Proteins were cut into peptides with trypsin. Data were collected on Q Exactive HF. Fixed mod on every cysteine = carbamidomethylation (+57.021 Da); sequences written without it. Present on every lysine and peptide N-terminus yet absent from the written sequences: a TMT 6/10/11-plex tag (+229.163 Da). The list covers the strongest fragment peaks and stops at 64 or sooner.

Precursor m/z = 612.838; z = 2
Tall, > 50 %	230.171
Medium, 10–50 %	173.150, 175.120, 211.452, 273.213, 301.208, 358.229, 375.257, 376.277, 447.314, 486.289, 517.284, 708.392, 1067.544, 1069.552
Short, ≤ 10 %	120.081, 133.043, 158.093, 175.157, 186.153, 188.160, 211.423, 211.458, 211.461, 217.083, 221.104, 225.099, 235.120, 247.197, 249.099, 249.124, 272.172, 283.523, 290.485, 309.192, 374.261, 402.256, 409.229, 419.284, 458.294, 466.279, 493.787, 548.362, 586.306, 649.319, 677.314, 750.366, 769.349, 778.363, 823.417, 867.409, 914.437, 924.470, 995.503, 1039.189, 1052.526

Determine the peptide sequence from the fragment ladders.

A precursor at m/z 612.838 with charge 2+ means a neutral mass of 1223.661 Da.

y series, reading in from the C-terminus, initial value water plus a proton (19.018):
y1 376.277: +357.259 = K(+229.16)
y2 447.314: +71.037 = A
y3 548.362: +101.048 = T
y4 708.392: +160.030 = C(+57.02)
y5 823.417: +115.025 = D
y6 924.470: +101.053 = T
Remaining mass between the last y ion and MH+: 300.20 = A with the terminal +229.16

Series: b; read from: N-terminus; start: a proton (1.007):
b1 301.208: +300.201 = A with the terminal +229.16
b2 402.256: +101.048 = T
b3 517.284: +115.028 = D
b4 677.314: +160.030 = C(+57.02)
b5 778.363: +101.049 = T
Mass difference, last b ion to MH+ minus H2O: 428.30 = a mass that would fit A + K(+229.16)

The spectrum is assigned to ATDCTAK, calculated mass 1223.659 Da.

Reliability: high, 99%
Labelled peaks: 133.04 (Imm-C(cam)), 230.17 (cleaved tag), 273.21 (a1), 301.21 (b1), 374.26 (a2), 376.28 (y1), 402.26 (b2), 447.31 (y2), 517.28 (b3), 548.36 (y3), 649.32 (a4), 677.31 (b4), 708.39 (y4), 750.37 (a5), 778.36 (b5), 823.42 (y5), 924.47 (y6)